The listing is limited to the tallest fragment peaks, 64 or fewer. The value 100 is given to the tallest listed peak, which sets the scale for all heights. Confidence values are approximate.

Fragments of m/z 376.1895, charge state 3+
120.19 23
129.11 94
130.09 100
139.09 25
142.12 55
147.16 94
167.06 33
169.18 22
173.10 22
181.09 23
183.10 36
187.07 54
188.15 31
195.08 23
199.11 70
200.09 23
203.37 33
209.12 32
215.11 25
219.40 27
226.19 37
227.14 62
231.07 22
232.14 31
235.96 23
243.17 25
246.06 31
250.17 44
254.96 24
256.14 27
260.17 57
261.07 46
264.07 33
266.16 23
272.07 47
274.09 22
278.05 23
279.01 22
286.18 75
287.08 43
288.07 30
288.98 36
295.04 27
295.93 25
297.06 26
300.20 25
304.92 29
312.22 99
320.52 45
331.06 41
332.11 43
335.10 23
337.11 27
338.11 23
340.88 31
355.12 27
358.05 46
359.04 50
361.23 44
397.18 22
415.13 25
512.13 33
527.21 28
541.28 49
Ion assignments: 120.19 is imm(F), 147.16 is y1, 226.19 is b2, 260.17 is y2, 335.10 is b5^2 or b6-98^2, 355.12 is b3, 361.23 is y3
Putative peptide: KPEFS[+79.9663]PTLK
Probability correct: 95%
Molecular formula: C49H80N11O17P; Calculated mass: 1125.5471 Da; Backbone bonds with an ion: 5 of 8; From protein: Origin recognition complex subunit 6 (Orc6, Q9WUJ8); Species: Mus musculus; Neutral mass: 1125.547 Da; Order taken from the database: K1-P2, F4-P6

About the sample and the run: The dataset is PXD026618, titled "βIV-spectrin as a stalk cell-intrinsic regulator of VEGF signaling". This one is from Mus musculus. Sample details: material: endothelial cells; extract: phosphopeptide enrichment, Fe-NTA. Run on Orbitrap Fusion Lumos. Fragment masses are of low resolution, good to about 0.5 m/z.